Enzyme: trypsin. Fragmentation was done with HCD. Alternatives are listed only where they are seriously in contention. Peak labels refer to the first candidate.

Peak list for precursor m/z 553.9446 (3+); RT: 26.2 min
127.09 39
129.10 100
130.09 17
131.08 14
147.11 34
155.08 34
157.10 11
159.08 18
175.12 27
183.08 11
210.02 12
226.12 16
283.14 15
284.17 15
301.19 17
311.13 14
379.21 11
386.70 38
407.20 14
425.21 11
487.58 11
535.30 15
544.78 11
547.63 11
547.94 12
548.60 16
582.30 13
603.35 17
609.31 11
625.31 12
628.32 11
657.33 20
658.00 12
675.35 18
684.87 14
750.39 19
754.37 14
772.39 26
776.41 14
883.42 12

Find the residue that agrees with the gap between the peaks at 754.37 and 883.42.
The spacing of 129.05 matches glutamate (E), whose residue mass is 129.04.

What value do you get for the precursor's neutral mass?
1658.812 Da; that is (m/z − 1.00728) times 3.

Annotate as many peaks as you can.
y1-H2O = 129.10; y1-NH3 = 130.09; y1 = 147.11; a2 = 155.08; b2 = 183.08; a4 = 283.14; y3 = 301.19; b4 = 311.13; precursor-H2O³⁺ = 547.94; y11²⁺ = 582.30; y6 = 603.35; y13²⁺ = 675.35; b8 = 754.37; b9 = 883.42

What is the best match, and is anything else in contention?
* (pyro)-QAGASVKEESSSSKPGK, 99%